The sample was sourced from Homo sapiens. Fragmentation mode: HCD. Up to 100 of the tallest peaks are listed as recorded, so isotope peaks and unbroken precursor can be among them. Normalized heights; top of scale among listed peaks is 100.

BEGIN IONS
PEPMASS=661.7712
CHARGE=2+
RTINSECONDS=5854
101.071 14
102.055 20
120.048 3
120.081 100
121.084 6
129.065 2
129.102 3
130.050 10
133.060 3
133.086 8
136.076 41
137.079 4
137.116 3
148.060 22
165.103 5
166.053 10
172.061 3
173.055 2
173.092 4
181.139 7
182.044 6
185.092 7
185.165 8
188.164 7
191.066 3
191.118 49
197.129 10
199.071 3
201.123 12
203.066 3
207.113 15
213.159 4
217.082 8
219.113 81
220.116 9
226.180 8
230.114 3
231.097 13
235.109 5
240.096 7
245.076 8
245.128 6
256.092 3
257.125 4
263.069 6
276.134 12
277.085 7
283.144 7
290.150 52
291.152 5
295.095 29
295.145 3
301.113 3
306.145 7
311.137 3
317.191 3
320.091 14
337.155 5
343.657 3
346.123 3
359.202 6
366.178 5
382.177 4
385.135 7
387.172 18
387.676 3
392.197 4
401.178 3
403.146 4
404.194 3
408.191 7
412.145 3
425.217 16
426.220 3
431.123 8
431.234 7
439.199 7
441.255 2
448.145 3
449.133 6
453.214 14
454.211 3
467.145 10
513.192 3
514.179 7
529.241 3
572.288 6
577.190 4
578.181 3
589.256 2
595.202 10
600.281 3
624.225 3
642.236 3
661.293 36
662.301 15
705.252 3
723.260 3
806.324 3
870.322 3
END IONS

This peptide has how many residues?
Residue count: 11.

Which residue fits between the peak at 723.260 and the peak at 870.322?
Gap: 147.062 | Match: phenylalanine (F) | Residue mass: 147.068

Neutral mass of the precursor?
M = (m/z − 1.00728) × 2 = 1321.528 Da.

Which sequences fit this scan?
FAAYFQQGDM[Oxidation]E 0.99

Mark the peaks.
- 101.071: immonium Q
- 102.055: immonium E
- 120.081: immonium F
- 121.084: immonium F 13C
- 130.050: y1-H2O
- 136.076: immonium Y
- 137.079: immonium Y 13C
- 148.060: y1
- 173.055: int(GD)
- 191.118: a2
- 207.113: int(AY-CO)
- 219.113: b2
- 220.116: b2 13C
- 231.097: y2-CH4SO
- 235.109: int(AY)
- 257.125: int(QQ)
- 263.069: int(DM[Oxidation])
- 276.134: int(FQ)
- 277.085: y2-H2O
- 283.144: int(YF-CO)
- 290.150: b3
- 291.152: b3 13C
- 295.095: y2
- 301.113: int(QGD)
- 306.145: int(AAY)
- 311.137: int(YF)
- 320.091: int(GDM[Oxidation])
- 346.123: y3-CH4SO
- 382.177: int(AYF)
- 403.146: y4-CH4SO
- 404.194: int(FQQ)
- 425.217: a4
- 426.220: a4 13C
- 439.199: int(YFQ)
- 449.133: y4-H2O
- 453.214: b4
- 467.145: y4
- 572.288: a5
- 577.190: y5-H2O
- 578.181: y5-NH3
- 595.202: y5
- 600.281: b5
- 705.252: y6-H2O
- 723.260: y6
- 870.322: y7

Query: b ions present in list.
b2, b3, b4 and b5.

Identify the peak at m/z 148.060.
m/z 148.060: y1, the last residue (E), charge 1+.

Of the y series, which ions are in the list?
y1, y2, y4, y5, y6 and y7.